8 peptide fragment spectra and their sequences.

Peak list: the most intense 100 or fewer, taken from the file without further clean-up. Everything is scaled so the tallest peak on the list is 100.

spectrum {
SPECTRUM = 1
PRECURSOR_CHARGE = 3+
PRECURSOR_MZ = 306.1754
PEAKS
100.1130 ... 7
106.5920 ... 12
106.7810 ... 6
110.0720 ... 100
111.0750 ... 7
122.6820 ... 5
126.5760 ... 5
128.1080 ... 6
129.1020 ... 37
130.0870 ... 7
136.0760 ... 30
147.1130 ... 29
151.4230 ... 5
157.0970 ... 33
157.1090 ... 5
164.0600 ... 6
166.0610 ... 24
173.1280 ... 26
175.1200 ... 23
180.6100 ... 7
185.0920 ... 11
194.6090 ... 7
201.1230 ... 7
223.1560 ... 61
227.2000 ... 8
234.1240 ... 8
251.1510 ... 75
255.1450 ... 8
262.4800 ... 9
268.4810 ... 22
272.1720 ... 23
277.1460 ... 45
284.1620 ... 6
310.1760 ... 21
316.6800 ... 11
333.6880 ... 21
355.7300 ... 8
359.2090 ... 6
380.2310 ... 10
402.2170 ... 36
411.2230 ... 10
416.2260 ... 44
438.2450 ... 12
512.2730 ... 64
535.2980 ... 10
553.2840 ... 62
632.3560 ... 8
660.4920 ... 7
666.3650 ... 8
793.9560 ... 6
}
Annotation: {"110.0720": "imm(H)", "251.1510": "b2", "553.2840": "y5", "223.1560": "a2", "277.1460": "y5^2", "416.2260": "y4", "402.2170": "y7^2", "157.0970": "internal-SP-CO", "175.1200": "y1", "272.1720": "y2", "268.4810": "y7^3", "333.6880": "y6^2", "185.0920": "internal-SP", "255.1450": "y2-NH3", "666.3650": "y6", "111.0750": "imm(H) iso1", "157.1090": "y1-H2O"}
What it could be:
  LHLHGSPR, 99%
Source protein: Adhesion G protein-coupled receptor B1 (Adgrb1, Q3UHD1)
Residues the ladder does not order: G5-S6

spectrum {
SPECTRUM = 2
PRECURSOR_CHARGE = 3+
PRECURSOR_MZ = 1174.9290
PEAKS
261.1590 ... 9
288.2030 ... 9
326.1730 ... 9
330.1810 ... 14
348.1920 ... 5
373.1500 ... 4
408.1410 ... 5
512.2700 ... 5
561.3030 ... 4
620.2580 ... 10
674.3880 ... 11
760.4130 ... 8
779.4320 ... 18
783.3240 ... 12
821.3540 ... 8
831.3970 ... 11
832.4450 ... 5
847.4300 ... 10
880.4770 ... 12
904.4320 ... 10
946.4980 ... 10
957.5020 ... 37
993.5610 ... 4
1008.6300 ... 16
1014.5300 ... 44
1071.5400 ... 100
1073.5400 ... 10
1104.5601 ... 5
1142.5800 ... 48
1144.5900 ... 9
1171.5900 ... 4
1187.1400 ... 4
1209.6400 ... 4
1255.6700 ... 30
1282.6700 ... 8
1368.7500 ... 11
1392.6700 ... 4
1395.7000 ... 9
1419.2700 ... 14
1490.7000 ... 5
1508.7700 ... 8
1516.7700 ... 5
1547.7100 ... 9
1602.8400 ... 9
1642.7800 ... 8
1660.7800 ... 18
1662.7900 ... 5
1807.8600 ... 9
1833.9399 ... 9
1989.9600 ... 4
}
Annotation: {"1071.5400": "y11", "1142.5800": "y12", "1014.5300": "y10", "957.5020": "y9", "1255.6700": "y13", "1660.7800": "b18", "330.1810": "internal-FIS-H2O", "674.3880": "y6", "1368.7500": "y14", "847.4300": "b9", "946.4980": "b10", "261.1590": "internal-IF", "288.2030": "y2", "1547.7100": "b17", "1602.8400": "y16", "1807.8600": "b19", "1642.7800": "b18-H2O", "348.1920": "internal-FIS", "1490.7000": "b16", "1516.7700": "y30-H2O^2", "561.3030": "y5", "1171.5900": "b13-H2O", "1989.9600": "b21-H2O"}
What it could be:
  GSTGLGFNIVGGEDGEGIFISFILAGGPADLSGELR, 90%
Residues the ladder does not order: G1-I9, G11-E16, S21-F22, P28-D30, S32-E34, L35-R36

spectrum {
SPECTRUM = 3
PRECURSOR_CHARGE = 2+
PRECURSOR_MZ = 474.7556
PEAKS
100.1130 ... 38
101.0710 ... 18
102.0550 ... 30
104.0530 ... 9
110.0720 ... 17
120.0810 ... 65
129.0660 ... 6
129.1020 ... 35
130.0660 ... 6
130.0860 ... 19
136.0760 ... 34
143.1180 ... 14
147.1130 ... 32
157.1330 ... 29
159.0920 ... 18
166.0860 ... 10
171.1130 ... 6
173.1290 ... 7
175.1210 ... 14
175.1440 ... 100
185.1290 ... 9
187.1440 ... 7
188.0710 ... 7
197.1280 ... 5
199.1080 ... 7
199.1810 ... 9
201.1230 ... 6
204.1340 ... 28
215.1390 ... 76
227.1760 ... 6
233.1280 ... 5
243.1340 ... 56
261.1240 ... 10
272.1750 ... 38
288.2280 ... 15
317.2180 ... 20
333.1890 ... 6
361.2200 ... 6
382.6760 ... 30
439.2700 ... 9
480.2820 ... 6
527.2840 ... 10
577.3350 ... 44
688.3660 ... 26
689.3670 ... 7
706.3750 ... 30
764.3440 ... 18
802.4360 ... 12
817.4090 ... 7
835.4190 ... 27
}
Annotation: {"215.1390": "a2", "243.1340": "b2", "577.3350": "y5", "129.1020": "y1-H2O", "136.0760": "imm(Y)", "147.1130": "y1", "102.0550": "imm(E)", "706.3750": "y6", "204.1340": "y2", "835.4190": "y7", "688.3660": "y6-H2O", "317.2180": "y3", "130.0860": "y1-NH3", "689.3670": "y6-H2O iso1", "817.4090": "y7-H2O", "480.2820": "y4"}
What it could be:
  LEEPYLGK, 99%
Source protein: Complement C3 (C3, P01027)
Residues the ladder does not order: none

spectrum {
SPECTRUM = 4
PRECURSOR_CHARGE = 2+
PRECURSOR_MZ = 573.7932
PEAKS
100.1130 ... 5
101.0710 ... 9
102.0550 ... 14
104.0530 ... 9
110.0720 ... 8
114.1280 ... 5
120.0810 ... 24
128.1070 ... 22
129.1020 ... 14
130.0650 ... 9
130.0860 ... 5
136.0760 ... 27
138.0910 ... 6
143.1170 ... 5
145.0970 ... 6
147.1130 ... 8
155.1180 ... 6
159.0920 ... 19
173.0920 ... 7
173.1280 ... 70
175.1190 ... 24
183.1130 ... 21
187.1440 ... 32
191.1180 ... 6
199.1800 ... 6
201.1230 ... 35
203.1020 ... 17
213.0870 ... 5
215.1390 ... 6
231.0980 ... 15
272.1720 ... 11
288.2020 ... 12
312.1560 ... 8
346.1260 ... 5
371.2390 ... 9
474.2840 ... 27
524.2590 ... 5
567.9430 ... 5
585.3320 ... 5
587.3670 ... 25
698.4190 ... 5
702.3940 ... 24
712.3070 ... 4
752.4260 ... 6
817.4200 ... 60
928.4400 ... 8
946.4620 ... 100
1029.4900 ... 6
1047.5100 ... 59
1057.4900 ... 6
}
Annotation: {"946.4620": "y7", "173.1280": "a2", "817.4200": "y6", "1047.5100": "y8", "201.1230": "b2", "474.2840": "y3", "587.3670": "y4", "175.1190": "y1", "702.3940": "y5", "183.1130": "b2-H2O", "159.0920": "imm(W)", "203.1020": "internal-TE-CO", "231.0980": "internal-TE", "102.0550": "imm(E)", "288.2020": "y2", "312.1560": "b3-H2O", "213.0870": "internal-TE-H2O", "346.1260": "internal-TED", "524.2590": "y8^2"}
What it could be:
  VTEDDLWIR, 99%
Source protein: Potassium channel subfamily T member 1 (Kcnt1, Q6ZPR4)
Residues the ladder does not order: none

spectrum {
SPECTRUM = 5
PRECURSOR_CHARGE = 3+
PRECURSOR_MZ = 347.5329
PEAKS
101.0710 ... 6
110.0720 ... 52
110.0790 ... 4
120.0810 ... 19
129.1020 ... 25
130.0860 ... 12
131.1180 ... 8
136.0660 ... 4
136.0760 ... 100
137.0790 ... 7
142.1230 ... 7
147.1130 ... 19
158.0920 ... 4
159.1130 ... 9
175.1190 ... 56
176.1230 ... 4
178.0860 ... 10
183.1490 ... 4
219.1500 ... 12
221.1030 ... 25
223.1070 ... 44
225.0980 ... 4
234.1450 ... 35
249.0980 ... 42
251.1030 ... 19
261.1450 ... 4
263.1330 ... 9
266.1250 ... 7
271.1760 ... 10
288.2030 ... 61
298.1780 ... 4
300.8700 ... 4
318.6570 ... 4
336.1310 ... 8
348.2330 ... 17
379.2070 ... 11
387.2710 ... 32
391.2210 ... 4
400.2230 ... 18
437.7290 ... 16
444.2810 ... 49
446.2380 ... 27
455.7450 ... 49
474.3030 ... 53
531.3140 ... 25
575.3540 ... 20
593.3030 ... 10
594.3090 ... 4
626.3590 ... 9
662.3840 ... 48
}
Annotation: {"288.2030": "y2", "175.1190": "y1", "474.3030": "y4", "110.0720": "imm(H)", "455.7450": "y8-NH3^2", "662.3840": "y6", "387.2710": "y3", "575.3540": "y5", "400.2230": "y7^2", "379.2070": "b3", "271.1760": "y2-NH3", "266.1250": "internal-QH", "101.0710": "imm(Q)", "158.0920": "y1-NH3", "176.1230": "y1 iso1", "225.0980": "internal-HS", "318.6570": "b6-H2O^2", "391.2210": "y7-H2O^2"}
What it could be:
  LQHSTSVLR, 99%
Source protein: IQ motif and SEC7 domain-containing protein 1 (Iqsec1, Q8R0S2)
Residues the ladder does not order: L1-Q2

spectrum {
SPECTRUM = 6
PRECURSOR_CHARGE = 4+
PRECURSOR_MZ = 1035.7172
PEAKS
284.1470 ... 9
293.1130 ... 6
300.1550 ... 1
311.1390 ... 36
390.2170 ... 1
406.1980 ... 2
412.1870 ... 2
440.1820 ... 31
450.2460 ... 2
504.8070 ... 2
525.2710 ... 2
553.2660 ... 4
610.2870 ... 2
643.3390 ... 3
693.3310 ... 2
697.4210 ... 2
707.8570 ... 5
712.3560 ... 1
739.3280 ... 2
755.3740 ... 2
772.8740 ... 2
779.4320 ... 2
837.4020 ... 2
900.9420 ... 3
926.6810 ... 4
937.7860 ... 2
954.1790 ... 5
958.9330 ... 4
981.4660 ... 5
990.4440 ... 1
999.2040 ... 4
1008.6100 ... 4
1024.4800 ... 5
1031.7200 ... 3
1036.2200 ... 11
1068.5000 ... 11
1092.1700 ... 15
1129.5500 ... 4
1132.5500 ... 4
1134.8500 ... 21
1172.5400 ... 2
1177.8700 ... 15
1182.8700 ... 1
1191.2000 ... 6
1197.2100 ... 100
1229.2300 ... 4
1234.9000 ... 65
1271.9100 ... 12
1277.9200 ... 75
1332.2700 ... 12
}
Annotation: {"311.1390": "b2", "440.1820": "b3", "707.8570": "y11^2", "553.2660": "b4", "643.3390": "y10^2", "900.9420": "y14^2", "412.1870": "a3", "450.2460": "y3", "525.2710": "a4", "610.2870": "b5", "693.3310": "y5", "739.3280": "b6"}
What it could be:
  FYELGEEAMEMFREDEGYIKEEERPLPENEFQR, 90%
Source protein: Potassium voltage-gated channel subfamily A member 2 (Kcna2, P63141)
Residues the ladder does not order: F1-Y2, E7-I19, K20-E22, R24-E28, N29-E30, F31-R33

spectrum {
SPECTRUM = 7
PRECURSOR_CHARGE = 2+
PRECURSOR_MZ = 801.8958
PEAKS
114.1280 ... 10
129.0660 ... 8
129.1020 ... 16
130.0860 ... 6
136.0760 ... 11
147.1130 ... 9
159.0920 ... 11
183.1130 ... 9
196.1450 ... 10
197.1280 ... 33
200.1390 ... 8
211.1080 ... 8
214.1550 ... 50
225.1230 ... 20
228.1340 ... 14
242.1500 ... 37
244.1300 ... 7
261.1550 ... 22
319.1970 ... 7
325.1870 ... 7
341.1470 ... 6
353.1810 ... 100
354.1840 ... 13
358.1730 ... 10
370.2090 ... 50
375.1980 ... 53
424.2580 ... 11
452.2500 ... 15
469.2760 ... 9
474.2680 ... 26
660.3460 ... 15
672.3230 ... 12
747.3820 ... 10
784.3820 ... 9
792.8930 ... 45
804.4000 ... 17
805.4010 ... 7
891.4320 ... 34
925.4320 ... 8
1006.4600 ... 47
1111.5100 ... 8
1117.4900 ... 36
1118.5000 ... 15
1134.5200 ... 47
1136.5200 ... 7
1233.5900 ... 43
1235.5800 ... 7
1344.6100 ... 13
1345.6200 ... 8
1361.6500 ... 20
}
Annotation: {"353.1810": "b3-NH3", "375.1980": "y3", "214.1550": "a2", "370.2090": "b3", "1006.4600": "y9", "1134.5200": "y10", "792.8930": "precursor-H2O^2", "1233.5900": "y11", "242.1500": "b2", "1117.4900": "y10-NH3", "891.4320": "y8", "474.2680": "y4", "261.1550": "y2", "225.1230": "b2-NH3", "1361.6500": "y12", "804.4000": "y7", "129.1020": "y1-H2O", "452.2500": "b4-NH3", "660.3460": "y5", "1118.5000": "y10-NH3 iso1", "228.1340": "internal-QV", "354.1840": "b3-NH3 iso1", "1344.6100": "y12-NH3", "672.3230": "y12-H2O^2", "159.0920": "imm(W)", "358.1730": "y3-NH3", "747.3820": "y6", "147.1130": "y1", "469.2760": "b4", "200.1390": "internal-QV-CO", "925.4320": "b9-H2O", "1111.5100": "b10-H2O", "1345.6200": "y12-NH3 iso1", "244.1300": "y2-NH3", "805.4010": "y7 iso1", "130.0860": "y1-NH3"}
What it could be:
  QLQVQDSGSWVNNK, 99%
Source protein: S phase cyclin A-associated protein in the ER (Scaper, F8VQ70)
Residues the ladder does not order: Q1-L2

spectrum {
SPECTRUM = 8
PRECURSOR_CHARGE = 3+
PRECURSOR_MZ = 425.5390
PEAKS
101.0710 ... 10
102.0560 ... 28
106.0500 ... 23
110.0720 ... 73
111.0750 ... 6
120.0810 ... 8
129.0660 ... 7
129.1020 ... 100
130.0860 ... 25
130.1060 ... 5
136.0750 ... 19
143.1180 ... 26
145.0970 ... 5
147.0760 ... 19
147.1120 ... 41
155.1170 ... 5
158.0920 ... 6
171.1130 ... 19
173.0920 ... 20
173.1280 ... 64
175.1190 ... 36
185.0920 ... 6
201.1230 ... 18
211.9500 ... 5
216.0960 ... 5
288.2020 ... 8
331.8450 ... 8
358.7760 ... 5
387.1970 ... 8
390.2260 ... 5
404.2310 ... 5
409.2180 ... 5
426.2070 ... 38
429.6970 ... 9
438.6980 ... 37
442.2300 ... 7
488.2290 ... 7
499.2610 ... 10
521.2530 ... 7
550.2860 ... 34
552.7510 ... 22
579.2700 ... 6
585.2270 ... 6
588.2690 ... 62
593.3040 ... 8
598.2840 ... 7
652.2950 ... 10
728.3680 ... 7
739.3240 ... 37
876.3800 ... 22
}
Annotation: {"129.1020": "y1-H2O", "110.0720": "imm(H)", "588.2690": "y11^2", "147.1120": "y1", "438.6980": "y8^2", "739.3240": "y7", "102.0560": "imm(E)", "143.1180": "a2", "130.0860": "y1-NH3", "552.7510": "y10^2", "876.3800": "y8", "173.0920": "y3-H2O^2", "171.1130": "b2", "652.2950": "y6", "488.2290": "y9^2", "111.0750": "imm(H) iso1", "579.2700": "y11-H2O^2", "130.1060": "y1-H2O iso1"}
What it could be:
  VAEVHSGTMSEK, 99%
Source protein: A-kinase anchor protein 9 (Akap9, Q70FJ1)
Residues the ladder does not order: G7-E11

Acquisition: Sample species: Mus musculus. Proteolytic enzyme: trypsin. The mass spectrometer was Q Exactive.